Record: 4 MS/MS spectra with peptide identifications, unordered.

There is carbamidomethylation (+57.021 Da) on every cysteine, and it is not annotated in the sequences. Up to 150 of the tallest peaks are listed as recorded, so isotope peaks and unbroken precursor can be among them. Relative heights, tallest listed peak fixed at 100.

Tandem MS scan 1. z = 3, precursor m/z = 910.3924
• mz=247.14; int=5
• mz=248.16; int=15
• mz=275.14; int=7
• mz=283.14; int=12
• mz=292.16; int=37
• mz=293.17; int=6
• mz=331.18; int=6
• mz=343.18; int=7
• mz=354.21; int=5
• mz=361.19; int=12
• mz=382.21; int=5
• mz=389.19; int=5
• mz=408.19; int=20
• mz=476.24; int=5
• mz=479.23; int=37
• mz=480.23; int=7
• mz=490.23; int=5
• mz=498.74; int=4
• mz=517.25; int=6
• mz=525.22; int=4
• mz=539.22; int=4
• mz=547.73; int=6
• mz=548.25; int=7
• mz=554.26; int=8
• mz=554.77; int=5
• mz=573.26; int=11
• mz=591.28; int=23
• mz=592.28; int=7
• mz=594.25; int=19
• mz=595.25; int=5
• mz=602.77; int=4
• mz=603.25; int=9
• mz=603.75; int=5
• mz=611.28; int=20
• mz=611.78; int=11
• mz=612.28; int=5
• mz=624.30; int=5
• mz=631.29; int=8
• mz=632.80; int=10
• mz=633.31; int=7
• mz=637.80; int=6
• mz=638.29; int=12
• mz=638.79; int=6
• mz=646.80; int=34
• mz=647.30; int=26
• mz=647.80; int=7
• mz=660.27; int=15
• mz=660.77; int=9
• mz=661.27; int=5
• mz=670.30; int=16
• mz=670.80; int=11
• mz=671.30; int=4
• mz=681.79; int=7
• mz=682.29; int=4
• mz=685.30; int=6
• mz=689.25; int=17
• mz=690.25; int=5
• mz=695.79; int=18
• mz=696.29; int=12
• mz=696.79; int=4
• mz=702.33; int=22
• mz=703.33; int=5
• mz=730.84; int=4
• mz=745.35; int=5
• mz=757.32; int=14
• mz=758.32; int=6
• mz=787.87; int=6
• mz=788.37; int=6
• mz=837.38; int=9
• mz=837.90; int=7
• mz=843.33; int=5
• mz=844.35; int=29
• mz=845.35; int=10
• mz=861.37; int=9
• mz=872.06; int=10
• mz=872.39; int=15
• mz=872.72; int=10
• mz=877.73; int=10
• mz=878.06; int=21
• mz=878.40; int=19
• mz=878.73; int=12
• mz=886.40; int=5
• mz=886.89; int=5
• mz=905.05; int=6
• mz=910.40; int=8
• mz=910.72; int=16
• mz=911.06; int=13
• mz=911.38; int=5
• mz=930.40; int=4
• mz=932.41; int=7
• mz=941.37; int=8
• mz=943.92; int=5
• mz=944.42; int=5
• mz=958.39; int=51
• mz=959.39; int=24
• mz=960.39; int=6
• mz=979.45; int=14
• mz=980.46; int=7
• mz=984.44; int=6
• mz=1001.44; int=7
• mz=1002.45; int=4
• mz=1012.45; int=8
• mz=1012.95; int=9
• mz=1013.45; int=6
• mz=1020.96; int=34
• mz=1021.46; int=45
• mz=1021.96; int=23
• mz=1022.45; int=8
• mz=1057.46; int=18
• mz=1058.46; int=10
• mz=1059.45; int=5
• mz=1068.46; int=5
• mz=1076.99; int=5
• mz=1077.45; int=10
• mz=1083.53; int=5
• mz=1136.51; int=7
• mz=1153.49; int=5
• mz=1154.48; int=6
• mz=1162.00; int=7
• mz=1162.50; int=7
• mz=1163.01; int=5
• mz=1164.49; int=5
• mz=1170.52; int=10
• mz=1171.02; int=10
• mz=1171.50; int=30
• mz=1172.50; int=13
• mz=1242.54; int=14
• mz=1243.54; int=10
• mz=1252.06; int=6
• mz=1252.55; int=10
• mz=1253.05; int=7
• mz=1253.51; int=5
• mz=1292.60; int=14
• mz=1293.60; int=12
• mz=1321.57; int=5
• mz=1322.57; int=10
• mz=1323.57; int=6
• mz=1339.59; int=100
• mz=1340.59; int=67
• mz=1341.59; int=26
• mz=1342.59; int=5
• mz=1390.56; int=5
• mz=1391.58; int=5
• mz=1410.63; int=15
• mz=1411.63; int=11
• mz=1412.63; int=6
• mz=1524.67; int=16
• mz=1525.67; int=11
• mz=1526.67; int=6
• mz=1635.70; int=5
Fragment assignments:
248.16,y(2)
275.14,b(2)-17
283.14,internal NAP
292.16,b(2)
293.17,b(2) 13C
361.19,b(3)-98
382.21,internal PANV
389.19,internal PGPH
408.19,y(3)
479.23,y(4)
480.23,y(4) 13C
490.23,b(9)-98(2+)
517.25,internal PGPHQ
539.22,b(9)(2+)
548.25,internal PHQNA
554.26,b(10)-98(2+)
554.77,b(10)-98(2+) 13C
591.28,b(5)-98
592.28,b(5)-98 13C
594.25,y(5)
595.25,y(5) 13C
603.25,b(10)(2+)
603.75,b(10)(2+) 13C
611.28,b(11)-98(2+)
611.78,b(11)-98(2+) 13C
612.28,b(11)-98(2+) 13C2
631.29,internal PGPHQN
646.80,b(12)-98(2+)
647.30,b(12)-98(2+) 13C
647.80,b(12)-98(2+) 13C2
660.27,b(11)(2+)
660.77,b(11)(2+) 13C
661.27,b(11)(2+) 13C2
670.30,y(12)(2+)
670.80,y(12)(2+) 13C
671.30,y(12)(2+) 13C2
689.25,b(5)
690.25,b(5) 13C
695.79,b(12)(2+)
696.29,b(12)(2+) 13C
696.79,b(12)(2+) 13C2
730.84,b(14)-98(2+)
745.35,b(7)-98
757.32,y(6)
758.32,y(6) 13C
787.87,b(15)-98(2+)
788.37,b(15)-98(2+) 13C
843.33,b(7)
844.35,y(7)
845.35,y(7) 13C
877.73,parent-98(3+)
878.06,parent-98(3+) 13C
878.40,parent-98(3+) 13C2
878.73,parent-98(3+) 13C3
886.40,b(16)(2+)
886.89,b(16)(2+) 13C
910.40,parent(3+)
910.72,parent(3+) 13C
911.06,parent(3+) 13C2
911.38,parent(3+) 13C3
941.37,y(8)-17
943.92,y(17)(2+)
944.42,y(17)(2+) 13C
958.39,y(8)
959.39,y(8) 13C
960.39,y(8) 13C2
979.45,b(9)-98
980.46,b(9)-98 13C
1012.45,y(19)-17(2+)
1012.95,y(19)-17(2+) 13C
1013.45,y(19)-17(2+) 13C2
1020.96,y(19)(2+)
1021.46,y(19)(2+) 13C
1021.96,y(19)(2+) 13C2
1022.45,y(19)(2+) 13C3
1057.46,y(9)
1058.46,y(9) 13C
1059.45,y(9) 13C2
1068.46,b(19)(2+)
1153.49,y(10)-18
1154.48,y(10)-17
1170.52,y(22)-98(2+)
1171.02,y(22)-98(2+) 13C
1171.50,y(10)
1172.50,y(10) 13C
1242.54,y(11)
1243.54,y(11) 13C
1252.06,y(23)-98(2+)
1252.55,y(23)-98(2+) 13C
1253.05,y(23)-98(2+) 13C2
1292.60,b(12)-98
1293.60,b(12)-98 13C
1321.57,y(12)-18
1322.57,y(12)-17
1323.57,y(12)-17 13C
1339.59,y(12)
1340.59,y(12) 13C
1341.59,y(12) 13C2
1342.59,y(12) 13C3
1390.56,b(12)
1391.58,b(12) 13C
1410.63,y(13)
1411.63,y(13) 13C
1412.63,y(13) 13C2
1524.67,y(14)
1525.67,y(14) 13C
1526.67,y(14) 13C2
1635.70,y(15)-17
Call: KYS[Phospho]TEPGPHQNAPANVNSYDACTK
ID confidence: probable
Alternatives: KYST[Phospho]EPGPHQNAPANVNSYDACTK (outside chance)
The fragments leave the site open.
Bond coverage: 17 of 23

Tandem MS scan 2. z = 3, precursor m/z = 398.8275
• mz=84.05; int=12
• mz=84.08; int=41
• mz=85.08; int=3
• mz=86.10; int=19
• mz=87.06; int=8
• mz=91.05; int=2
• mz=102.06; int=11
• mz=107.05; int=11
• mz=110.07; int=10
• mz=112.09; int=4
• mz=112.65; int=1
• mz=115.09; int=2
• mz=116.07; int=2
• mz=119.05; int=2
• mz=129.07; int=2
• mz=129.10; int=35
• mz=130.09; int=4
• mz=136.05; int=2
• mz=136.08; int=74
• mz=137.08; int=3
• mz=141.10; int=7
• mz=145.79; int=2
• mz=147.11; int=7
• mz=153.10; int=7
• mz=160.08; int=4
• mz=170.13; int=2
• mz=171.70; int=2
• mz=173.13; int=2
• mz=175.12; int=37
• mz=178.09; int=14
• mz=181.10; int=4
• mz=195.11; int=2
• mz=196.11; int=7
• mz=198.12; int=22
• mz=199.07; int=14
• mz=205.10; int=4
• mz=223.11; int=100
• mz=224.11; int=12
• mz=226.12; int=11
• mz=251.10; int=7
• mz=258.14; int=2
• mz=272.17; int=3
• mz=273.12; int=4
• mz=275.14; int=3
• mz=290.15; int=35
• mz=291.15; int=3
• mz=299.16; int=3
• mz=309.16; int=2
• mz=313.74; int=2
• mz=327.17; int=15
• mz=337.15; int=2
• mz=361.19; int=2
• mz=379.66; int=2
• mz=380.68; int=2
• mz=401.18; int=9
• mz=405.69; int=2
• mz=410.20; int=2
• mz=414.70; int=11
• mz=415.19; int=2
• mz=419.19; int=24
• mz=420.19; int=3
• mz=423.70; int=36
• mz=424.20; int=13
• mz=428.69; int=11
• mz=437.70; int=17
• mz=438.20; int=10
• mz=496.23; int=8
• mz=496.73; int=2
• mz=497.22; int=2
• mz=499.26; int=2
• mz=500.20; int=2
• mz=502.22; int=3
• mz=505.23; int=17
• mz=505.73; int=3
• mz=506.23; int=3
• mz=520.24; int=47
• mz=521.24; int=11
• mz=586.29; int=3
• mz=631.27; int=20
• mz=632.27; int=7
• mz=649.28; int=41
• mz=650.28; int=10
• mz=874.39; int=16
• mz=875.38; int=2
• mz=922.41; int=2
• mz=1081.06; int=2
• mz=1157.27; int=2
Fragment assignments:
84.05,imm(E-18)
84.08,imm(K-17)
85.08,imm(K-17) 13C
102.06,imm(E)
112.09,imm(R-17)
136.08,imm(Y)
137.08,imm(Y) 13C
175.12,y(1)
223.11,a(2)
224.11,a(2) 13C
251.10,b(2)
258.14,internal KE
273.12,y(2)-17
290.15,y(2)
291.15,y(2) 13C
380.68,y(6)-17(2+)
401.18,y(3)-18
419.19,y(3)
420.19,y(3) 13C
423.70,y(7)-98(2+)
424.20,y(7)-98(2+) 13C
502.22,y(4)-18
505.23,y(8)-98(2+)
505.73,y(8)-98(2+) 13C
506.23,y(8)-98(2+) 13C2
520.24,y(4)
521.24,y(4) 13C
631.27,y(5)-18
632.27,y(5)-18 13C
649.28,y(5)
650.28,y(5) 13C
Call: SYS[Phospho]KETEDR
ID confidence: secure
Alternatives: none close
Bond coverage: 6 of 8

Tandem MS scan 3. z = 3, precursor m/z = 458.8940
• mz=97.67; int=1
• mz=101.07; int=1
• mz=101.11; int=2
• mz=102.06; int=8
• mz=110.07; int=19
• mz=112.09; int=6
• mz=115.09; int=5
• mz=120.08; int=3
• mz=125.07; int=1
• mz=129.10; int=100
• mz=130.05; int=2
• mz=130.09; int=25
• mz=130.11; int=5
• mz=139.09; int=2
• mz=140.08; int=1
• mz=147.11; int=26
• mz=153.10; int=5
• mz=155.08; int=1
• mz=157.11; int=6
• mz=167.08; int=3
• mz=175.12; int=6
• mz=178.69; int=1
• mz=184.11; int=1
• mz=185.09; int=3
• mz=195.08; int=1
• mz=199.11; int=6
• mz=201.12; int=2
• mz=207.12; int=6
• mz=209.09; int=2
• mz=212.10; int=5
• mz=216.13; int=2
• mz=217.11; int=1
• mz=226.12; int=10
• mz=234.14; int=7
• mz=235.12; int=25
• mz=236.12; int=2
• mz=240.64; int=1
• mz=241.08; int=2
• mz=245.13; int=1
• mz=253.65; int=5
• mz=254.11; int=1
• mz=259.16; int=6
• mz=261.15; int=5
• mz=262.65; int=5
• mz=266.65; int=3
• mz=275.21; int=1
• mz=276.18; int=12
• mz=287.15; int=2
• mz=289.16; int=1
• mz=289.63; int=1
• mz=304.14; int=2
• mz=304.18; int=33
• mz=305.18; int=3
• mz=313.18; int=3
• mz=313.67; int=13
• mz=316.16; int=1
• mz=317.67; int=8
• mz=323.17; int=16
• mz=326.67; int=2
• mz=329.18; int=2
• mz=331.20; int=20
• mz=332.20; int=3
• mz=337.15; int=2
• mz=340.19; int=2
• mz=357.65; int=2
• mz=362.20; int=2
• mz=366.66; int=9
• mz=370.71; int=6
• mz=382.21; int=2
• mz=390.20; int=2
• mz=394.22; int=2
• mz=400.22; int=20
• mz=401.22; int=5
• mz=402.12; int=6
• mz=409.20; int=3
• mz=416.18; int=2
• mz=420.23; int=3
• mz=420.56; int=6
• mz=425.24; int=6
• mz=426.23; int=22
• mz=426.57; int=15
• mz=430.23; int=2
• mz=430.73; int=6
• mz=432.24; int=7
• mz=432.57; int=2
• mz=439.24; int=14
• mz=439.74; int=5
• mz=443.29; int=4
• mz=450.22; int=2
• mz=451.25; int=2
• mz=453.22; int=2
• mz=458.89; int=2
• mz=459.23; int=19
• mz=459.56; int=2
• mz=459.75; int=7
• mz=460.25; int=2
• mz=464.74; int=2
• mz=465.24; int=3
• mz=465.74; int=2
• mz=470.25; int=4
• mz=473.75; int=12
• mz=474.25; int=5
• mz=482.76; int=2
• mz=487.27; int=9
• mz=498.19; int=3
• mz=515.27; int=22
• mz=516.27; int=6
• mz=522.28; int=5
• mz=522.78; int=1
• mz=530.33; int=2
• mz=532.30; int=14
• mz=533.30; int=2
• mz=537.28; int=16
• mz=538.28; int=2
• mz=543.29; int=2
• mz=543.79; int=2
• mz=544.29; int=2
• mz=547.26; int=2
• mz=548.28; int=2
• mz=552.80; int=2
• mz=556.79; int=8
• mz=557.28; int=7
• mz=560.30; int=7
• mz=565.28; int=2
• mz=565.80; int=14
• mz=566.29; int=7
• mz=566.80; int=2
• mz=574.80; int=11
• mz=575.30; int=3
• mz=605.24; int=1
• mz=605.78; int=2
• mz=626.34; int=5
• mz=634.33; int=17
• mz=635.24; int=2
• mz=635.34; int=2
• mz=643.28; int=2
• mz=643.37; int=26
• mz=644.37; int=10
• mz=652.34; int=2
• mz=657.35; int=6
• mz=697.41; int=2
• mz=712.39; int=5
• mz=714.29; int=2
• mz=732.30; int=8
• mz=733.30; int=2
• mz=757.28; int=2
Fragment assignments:
101.11,imm(K)
110.07,imm(H)
112.09,imm(R-17)
120.08,imm(F)
129.10,y(1)-18
130.09,y(1)-17
130.11,y(1)-18 13C
147.11,y(1)
167.08,internal PS-18
184.11,internal PN-28
185.09,internal PS
201.12,b(3)(2+)
207.12,internal PH-28
212.10,internal PN
216.13,y(2)-18
234.14,y(2)
235.12,internal PH
236.12,internal PH 13C
241.08,y(4)-17(2+)
245.13,internal FP
276.18,a(2)
287.15,b(2)-17
304.18,b(2)
305.18,b(2) 13C
313.18,y(3)-18
313.67,b(5)-17(2+)
317.67,y(6)-98(2+)
331.20,y(3)
332.20,y(3) 13C
340.19,internal PNK
357.65,y(6)-18(2+)
362.20,b(6)-17(2+)
366.66,y(6)(2+)
370.71,b(6)(2+)
400.22,y(4)-98
401.22,y(4)-98 13C
402.12,internal PHS[Phospho]
426.23,parent-98(3+)
426.57,parent-98(3+) 13C
430.23,b(7)-18(2+)
430.73,b(7)-17(2+)
439.24,b(7)(2+)
439.74,b(7)(2+) 13C
453.22,parent-17(3+)
458.89,parent(3+)
473.75,b(8)-98(2+)
474.25,b(8)-98(2+) 13C
487.27,y(9)-98(2+)
498.19,y(4)
515.27,b(4)
516.27,b(4) 13C
522.28,b(9)-98(2+)
522.78,b(9)-98(2+) 13C
537.28,y(5)-98
538.28,y(5)-98 13C
565.80,b(10)-98(2+)
566.29,b(10)-98(2+) 13C
566.80,b(10)-98(2+) 13C2
605.78,b(10)-18(2+)
626.34,b(5)-17
634.33,y(6)-98
635.24,y(5)
635.34,y(6)-98 13C
643.37,b(5)
644.37,b(5) 13C
714.29,y(6)-18
732.30,y(6)
733.30,y(6) 13C
Call: RFPNKPHS[Phospho]PSK
ID confidence: secure
Alternatives: none close
Bond coverage: 9 of 10

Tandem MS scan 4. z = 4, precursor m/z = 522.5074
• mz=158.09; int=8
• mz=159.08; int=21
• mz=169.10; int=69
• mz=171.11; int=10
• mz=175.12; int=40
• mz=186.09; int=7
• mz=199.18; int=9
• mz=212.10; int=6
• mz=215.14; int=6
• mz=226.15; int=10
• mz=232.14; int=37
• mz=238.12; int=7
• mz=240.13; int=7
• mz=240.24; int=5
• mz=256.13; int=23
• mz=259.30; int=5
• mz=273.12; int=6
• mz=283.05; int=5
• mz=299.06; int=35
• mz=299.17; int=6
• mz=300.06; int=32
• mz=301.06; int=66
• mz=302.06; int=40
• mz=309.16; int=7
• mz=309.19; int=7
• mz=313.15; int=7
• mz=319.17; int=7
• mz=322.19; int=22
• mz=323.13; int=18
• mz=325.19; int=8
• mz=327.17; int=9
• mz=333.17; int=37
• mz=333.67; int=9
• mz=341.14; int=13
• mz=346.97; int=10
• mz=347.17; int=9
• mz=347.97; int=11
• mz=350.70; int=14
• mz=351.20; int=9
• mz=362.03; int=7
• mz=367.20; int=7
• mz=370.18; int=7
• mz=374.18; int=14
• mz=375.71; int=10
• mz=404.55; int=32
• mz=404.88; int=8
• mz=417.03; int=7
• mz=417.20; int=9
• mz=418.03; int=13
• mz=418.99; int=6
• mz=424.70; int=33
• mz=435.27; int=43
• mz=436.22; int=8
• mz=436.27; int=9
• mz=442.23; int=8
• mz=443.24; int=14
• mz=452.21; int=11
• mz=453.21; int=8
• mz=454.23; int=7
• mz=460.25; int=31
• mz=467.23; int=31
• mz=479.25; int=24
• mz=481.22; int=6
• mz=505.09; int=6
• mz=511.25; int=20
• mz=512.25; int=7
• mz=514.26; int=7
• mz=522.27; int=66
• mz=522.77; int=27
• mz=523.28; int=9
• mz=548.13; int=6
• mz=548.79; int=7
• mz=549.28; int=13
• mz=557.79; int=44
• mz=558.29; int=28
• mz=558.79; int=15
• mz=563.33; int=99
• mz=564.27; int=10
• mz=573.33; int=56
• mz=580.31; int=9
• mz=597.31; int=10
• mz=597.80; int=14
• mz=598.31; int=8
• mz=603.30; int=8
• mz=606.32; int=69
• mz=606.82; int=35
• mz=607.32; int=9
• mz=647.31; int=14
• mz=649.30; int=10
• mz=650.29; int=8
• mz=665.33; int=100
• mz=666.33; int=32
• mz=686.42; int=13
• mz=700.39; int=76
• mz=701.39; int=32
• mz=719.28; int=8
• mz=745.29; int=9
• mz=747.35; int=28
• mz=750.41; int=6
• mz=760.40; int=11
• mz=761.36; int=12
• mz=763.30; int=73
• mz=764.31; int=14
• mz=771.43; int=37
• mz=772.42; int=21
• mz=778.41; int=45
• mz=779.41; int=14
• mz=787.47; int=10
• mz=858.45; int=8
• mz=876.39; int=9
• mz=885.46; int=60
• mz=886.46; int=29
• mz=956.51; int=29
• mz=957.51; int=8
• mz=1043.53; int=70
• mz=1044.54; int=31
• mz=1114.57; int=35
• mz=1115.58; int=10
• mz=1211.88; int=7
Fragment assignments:
158.09,y(1)-17
159.08,internal AS
169.10,internal PA
171.11,a(2)
175.12,y(1)
186.09,internal AN
226.15,internal PK
256.13,b(5)-98(2+)
273.12,internal SAN
309.19,b(3)-18
322.19,y(2)
327.17,internal PASA
333.17,b(7)-98(2+)
333.67,b(7)-98(2+) 13C
350.70,y(5)(2+)
351.20,y(5)(2+) 13C
404.55,y(11)(3+)
404.88,y(11)(3+) 13C
435.27,y(3)
436.27,y(3) 13C
442.23,b(4)
443.24,y(7)(2+)
511.25,b(5)-98
512.25,b(5)-98 13C
523.28,internal PGIPAS
548.79,y(10)-18(2+)
557.79,y(10)(2+)
558.29,y(10)(2+) 13C
558.79,y(10)(2+) 13C2
563.33,y(4)
597.31,y(11)-18(2+)
597.80,y(11)-17(2+)
598.31,y(11)-17(2+) 13C
606.32,y(11)(2+)
606.82,y(11)(2+) 13C
607.32,y(11)(2+) 13C2
650.29,b(13)-17(2+)
665.33,b(7)-98
666.33,b(7)-98 13C
700.39,y(5)
701.39,y(5) 13C
745.29,b(7)-18
763.30,b(7)
764.31,b(7) 13C
771.43,y(6)
772.42,y(6) 13C
778.41,b(8)-98
779.41,b(8)-98 13C
876.39,b(8)
885.46,y(7)
886.46,y(7) 13C
956.51,y(8)
957.51,y(8) 13C
1043.53,y(9)
1044.54,y(9) 13C
1114.57,y(10)
1115.58,y(10) 13C
Call: TPKDS[Phospho]PGIPASANAHQLFR
ID confidence: probable
Alternatives: T[Phospho]PKDSPGIPASANAHQLFR (outside chance)
The fragments leave the site open.
Bond coverage: 13 of 18

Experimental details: Source organism: Xenopus tropicalis. Note that the instrument was LTQ Orbitrap Elite.